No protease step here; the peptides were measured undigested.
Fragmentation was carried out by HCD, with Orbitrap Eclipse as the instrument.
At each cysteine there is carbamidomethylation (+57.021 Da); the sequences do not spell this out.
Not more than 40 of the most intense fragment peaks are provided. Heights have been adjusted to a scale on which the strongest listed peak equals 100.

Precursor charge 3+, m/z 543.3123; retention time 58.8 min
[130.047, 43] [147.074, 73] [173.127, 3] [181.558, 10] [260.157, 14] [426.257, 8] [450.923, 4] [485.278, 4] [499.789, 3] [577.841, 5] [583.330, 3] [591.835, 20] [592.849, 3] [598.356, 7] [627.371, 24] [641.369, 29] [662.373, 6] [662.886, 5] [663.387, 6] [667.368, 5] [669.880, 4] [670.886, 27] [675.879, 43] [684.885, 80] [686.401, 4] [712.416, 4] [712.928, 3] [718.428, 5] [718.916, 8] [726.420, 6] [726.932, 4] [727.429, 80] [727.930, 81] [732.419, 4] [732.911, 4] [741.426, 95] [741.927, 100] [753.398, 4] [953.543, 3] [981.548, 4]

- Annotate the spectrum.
  147.07 y1, 260.16 y2, 485.28 b4, 598.36 b5, 426.26 b7²⁺, 499.79 b8²⁺, 591.84 b10²⁺, 641.37 b11²⁺, 684.89 b12²⁺, 741.43 b13²⁺, 130.05 y1-NH3, 663.39 y12-H2O²⁺, 981.55 b8-NH3, 583.33 b10-NH3²⁺, 675.88 b12-H2O²⁺, 732.42 b13-H2O²⁺, 732.91 b13-NH3²⁺, 741.93 b13²⁺+i

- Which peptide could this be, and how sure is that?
  1) RQLSLPRFPSVSLQ, 0.99